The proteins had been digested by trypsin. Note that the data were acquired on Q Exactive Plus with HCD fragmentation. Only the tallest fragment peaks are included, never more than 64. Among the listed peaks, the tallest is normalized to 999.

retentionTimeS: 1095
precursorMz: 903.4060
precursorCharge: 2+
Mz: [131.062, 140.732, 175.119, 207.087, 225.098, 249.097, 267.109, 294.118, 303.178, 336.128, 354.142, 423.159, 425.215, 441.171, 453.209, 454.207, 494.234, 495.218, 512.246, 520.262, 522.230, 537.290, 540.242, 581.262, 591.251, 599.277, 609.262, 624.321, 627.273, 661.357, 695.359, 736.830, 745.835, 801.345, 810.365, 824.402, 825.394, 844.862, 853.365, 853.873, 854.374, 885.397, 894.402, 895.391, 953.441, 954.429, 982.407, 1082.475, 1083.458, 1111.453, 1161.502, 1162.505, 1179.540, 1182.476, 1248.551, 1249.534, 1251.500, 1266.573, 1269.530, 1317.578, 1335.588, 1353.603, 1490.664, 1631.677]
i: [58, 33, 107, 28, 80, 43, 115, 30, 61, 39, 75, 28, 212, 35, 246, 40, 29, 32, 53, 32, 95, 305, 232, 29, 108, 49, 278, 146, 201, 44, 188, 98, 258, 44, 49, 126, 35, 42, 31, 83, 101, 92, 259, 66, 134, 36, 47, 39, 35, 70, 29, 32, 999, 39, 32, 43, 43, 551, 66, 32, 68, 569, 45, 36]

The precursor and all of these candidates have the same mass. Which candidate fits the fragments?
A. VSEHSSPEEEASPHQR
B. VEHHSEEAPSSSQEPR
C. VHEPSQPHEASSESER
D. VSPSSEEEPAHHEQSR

VSEHSSPEEEASPHQR, choice A.

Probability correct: 99%
Peak labels: y1 (175.119) | int. HS-H2O (207.087) | int. HS (225.098) | int. EH-H2O (249.097) | int. EH (267.109) | y2 (303.178) | int. SEH-H2O (336.128) | int. SEH (354.142) | a4 (425.215) | int. SEHS (441.171) | b4 (453.209) | a5 (512.246) | y4-NH3 (520.262) | b5-H2O (522.230) | y4 (537.290) | b5 (540.242) | y10-H2O²⁺ (581.262) | a6 (599.277) | b6-H2O (609.262) | y5 (624.321) | b6 (627.273) | y6 (695.359) | y13-H2O²⁺ (736.830) | y13²⁺ (745.835) | y14-H2O²⁺ (801.345) | y7 (824.402) | y15-H2O²⁺ (844.862) | b8 (853.365) | y15²⁺ (853.873) | y15²⁺ 13C (854.374) | precursor-H2O²⁺ (894.402) | y8 (953.441) | b9 (982.407) | a10 (1083.458) | b10 (1111.453) | y10-NH3 (1162.505) | y10 (1179.540) | y11-H2O (1248.551) | y11-NH3 (1249.534) | y11 (1266.573) | b12 (1269.530) | y12-H2O (1335.588) | y12 (1353.603) | y13 (1490.664)